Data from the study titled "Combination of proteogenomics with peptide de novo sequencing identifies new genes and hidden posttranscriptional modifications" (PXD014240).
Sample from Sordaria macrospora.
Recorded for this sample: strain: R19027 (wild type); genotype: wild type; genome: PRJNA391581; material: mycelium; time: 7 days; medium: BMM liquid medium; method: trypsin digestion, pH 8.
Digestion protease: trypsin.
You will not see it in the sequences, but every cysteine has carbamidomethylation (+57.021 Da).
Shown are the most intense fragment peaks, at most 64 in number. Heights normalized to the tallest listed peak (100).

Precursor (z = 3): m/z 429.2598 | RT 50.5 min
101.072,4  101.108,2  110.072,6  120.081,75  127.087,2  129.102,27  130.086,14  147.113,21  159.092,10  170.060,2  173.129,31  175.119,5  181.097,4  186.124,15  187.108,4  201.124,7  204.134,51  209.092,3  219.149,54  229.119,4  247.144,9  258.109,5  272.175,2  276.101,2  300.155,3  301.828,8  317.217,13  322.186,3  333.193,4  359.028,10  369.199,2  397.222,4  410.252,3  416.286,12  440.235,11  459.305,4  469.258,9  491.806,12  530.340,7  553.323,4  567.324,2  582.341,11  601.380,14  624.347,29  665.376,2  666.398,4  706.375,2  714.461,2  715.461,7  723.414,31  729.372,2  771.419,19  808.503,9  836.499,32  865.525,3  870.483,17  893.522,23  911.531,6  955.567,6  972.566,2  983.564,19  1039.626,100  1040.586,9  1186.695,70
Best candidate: VFGPVRVDVLGK [99%]
Elemental formula: C60H100N16O15 | Precursor error: +1.7 ppm | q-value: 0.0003 | Observed mass: 1284.758 Da
Peak labels:
101.072,4 [?]  101.108,2 [imm K]  110.072,6 [?]  120.081,75 [imm F]  127.087,2 [?]  129.102,27 [y1-H2O]  130.086,14 [y1-NH3]  147.113,21 [y1]  159.092,10 [?]  170.060,2 [?]  173.129,31 [?]  175.119,5 [?]  181.097,4 [?]  186.124,15 [y2-H2O]  187.108,4 [y2-NH3]  201.124,7 [?]  204.134,51 [y2]  209.092,3 [?]  219.149,54 [a2]  229.119,4 [?]  247.144,9 [b2]  258.109,5 [?]  272.175,2 [?]  276.101,2 [?]  300.155,3 [?]  301.828,8 [?]  317.217,13 [y3]  322.186,3 [?]  333.193,4 [?]  359.028,10 [?]  369.199,2 [?]  397.222,4 [?]  410.252,3 [internal-GPVR]  416.286,12 [y4]  440.235,11 [?]  459.305,4 [?]  469.258,9 [?]  491.806,12 [y9(2+)]  530.340,7 [?]  553.323,4 [?]  567.324,2 [internal-PVRVD]  582.341,11 [?]  601.380,14 [?]  624.347,29 [?]  665.376,2 [?]  666.398,4 [?]  706.375,2 [?]  714.461,2 [?]  715.461,7 [?]  723.414,31 [?]  729.372,2 [?]  771.419,19 [?]  808.503,9 [?]  836.499,32 [?]  865.525,3 [?]  870.483,17 [b8]  893.522,23 [?]  911.531,6 [?]  955.567,6 [?]  972.566,2 [?]  983.564,19 [?]  1039.626,100 [y10]  1040.586,9 [?]  1186.695,70 [y11]
Likely also present: SIIDAAIAAGVKR (3+, m/z 428.93): y1 175.12, b2 201.12, y4 459.31, y5 530.34, y6 601.38, y7 714.46